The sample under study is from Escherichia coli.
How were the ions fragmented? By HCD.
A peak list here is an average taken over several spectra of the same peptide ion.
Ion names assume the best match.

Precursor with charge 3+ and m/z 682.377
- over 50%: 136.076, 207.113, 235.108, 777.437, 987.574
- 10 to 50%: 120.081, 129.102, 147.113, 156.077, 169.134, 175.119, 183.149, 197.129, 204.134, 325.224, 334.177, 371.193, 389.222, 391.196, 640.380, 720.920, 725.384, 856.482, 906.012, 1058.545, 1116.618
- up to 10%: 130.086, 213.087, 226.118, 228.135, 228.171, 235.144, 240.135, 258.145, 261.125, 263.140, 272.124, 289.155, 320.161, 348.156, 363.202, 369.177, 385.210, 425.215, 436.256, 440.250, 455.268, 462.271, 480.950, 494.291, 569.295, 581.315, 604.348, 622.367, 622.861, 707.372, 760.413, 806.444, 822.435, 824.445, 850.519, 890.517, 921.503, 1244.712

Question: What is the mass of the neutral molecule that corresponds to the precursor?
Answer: Take the m/z, subtract 1.00728, multiply what remains by 3, and you get 2044.109 Da.

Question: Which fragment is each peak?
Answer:
156.077: y1 +H
425.215: y4 +PTA
581.315: y5 +R
777.437: y7 +PV
389.222: y7++
890.517: y8 +I
987.574: y9 +P
494.291: y9++
1116.618: y10 +E
1244.712: y11 +K
622.861: y11++
720.920: y13++ +PV
856.482: y16++ +GVD
906.012: y17++ +V
604.348: y17+++
235.108: b2 +AY
334.177: b3 +V
391.196: b4 +G
1058.545: b10
760.413: y7-NH3
569.295: b11-H2O++
207.113: a2
363.202: a4
169.134: int. PV-CO
197.129: int. PV
213.087: int. DP
228.171: int. VK
235.144: int. YV-CO
240.135: int. KE-H2O
258.145: int. KE
263.140: int. YV
272.124: int. GVD
320.161: int. YVG
325.224: int. PVK
369.177: int. GVDP
371.193: int. VGVD
440.250: int. DPVK
622.367: int. PVRPTA
136.076: immonium Y

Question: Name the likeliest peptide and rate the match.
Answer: AYVGVDPVKEPIPVRPTAH, probability 0.99